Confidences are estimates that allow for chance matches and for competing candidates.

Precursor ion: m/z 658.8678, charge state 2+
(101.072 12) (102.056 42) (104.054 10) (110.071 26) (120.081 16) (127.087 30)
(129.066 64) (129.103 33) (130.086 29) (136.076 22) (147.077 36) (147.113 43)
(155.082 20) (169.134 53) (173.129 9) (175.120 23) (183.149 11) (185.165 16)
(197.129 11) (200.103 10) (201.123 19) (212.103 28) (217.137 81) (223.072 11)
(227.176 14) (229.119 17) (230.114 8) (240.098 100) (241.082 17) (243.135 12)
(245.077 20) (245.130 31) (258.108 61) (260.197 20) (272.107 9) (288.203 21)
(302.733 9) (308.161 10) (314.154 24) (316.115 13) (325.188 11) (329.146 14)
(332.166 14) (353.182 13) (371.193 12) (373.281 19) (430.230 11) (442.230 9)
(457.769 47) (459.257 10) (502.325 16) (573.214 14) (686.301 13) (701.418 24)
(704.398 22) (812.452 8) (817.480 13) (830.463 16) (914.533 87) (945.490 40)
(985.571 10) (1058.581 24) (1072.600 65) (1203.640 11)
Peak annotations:
* 175.120 = y1
* 288.203 = y2
* 704.398 = y5
* 817.480 = y6
* 914.533 = y7
* 457.769 = y7++
* 985.571 = y8
* 1072.600 = y9
* 1203.640 = y10
* 245.130 = b2
* 332.166 = b3
* 314.154 = b3-H2O
* 442.230 = b8-NH3++
* 217.137 = a2
* 102.056 = E immonium
* 104.054 = M immonium
First choice: IMSAPLTK[Carboxymethyl]ELR
Posterior probability: 70%
Measured neutral mass: 1315.721 Da

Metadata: The study's record names Caenorhabditis elegans and Homo sapiens. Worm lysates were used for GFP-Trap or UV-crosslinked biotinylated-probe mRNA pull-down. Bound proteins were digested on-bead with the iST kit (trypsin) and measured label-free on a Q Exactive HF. Proteolytic enzyme: trypsin. Instrument: Q Exactive HF; fragmentation: HCD.